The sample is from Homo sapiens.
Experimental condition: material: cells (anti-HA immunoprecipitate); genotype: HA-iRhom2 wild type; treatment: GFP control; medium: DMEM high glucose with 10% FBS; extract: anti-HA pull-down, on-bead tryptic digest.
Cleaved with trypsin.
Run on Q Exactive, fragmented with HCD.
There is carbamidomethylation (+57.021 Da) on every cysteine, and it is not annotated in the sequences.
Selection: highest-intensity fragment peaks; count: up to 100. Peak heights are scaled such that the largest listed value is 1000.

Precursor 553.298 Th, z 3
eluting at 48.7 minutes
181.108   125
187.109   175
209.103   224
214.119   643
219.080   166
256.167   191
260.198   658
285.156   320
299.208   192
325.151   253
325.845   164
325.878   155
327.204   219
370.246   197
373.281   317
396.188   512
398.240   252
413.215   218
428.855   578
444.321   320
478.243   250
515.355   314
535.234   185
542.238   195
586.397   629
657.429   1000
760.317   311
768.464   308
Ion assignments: {"y2": 260.198, "y3": 373.281, "y4": 444.321, "y5": 515.355, "y6": 586.397, "y7": 657.429, "b2": 219.080, "b7": 760.317, "y8-NH3": 768.464, "AH-CO internal": 181.108, "SV internal": 187.109, "AH internal": 209.103, "AAA internal": 214.119, "AAL internal": 256.167, "AAAA internal": 285.156, "AAAL internal": 327.204}
Suggested sequence: MSVAHM(ox)SLQAAAALLK [50%]; or M(ox)SVAHMSLQAAAALLK [45%]
Too few site-determining ions to place the modification firmly.
Protein: Inactive rhomboid protein 2 (RHBDF2, Q6PJF5) | Organism: Homo sapiens | Observed mass: 1656.872 Da